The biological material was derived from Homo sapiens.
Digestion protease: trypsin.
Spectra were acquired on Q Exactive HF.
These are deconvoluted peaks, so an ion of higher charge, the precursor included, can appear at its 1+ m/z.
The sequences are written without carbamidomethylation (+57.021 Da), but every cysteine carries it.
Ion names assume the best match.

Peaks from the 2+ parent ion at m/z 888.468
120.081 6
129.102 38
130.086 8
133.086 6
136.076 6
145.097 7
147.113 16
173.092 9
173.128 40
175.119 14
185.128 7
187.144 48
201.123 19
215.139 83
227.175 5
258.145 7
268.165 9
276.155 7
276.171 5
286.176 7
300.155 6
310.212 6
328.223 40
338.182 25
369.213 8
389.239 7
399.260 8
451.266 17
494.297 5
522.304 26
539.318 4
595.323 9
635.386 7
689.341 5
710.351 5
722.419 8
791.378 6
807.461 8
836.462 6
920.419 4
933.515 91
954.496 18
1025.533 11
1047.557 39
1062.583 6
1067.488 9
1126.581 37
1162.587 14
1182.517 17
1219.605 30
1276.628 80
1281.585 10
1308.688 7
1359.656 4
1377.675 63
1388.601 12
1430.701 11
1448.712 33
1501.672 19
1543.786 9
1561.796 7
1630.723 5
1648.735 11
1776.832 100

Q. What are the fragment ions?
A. y1 175.119 | y2 338.182 | y3 451.266 | y4 522.304 | y5 635.386 | y6 722.419 | y7 836.462 | y8 933.515 | y9 1047.557 | y10 1162.587 | y11 1219.605 | y12 1276.628 | y13 1377.675 | y13++ 689.341 | y14 1448.712 | y15 1561.796 | b2 215.139 | b3 328.223 | b4 399.260 | y13-H2O 1359.656 | y14-H2O 1430.701 | y15-H2O 1543.786 | b3-H2O 310.212 | b6-H2O 539.318 | a2 187.144 | internal AT-CO 145.097 | internal AT 173.092 | internal SL-CO 173.128 | internal LA 185.128 | internal SL 201.123 | internal LL 227.175 | internal LAT-H2O 268.165 | internal LAT 286.176 | Y immonium 136.076

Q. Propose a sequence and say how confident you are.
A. TLLATGGDNPNSLAIYR (prob. 99%)

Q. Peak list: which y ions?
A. y1, y2, y3, y4, y5, y6, y7, y8, y9, y10, y11, y12, y13, y14 and y15.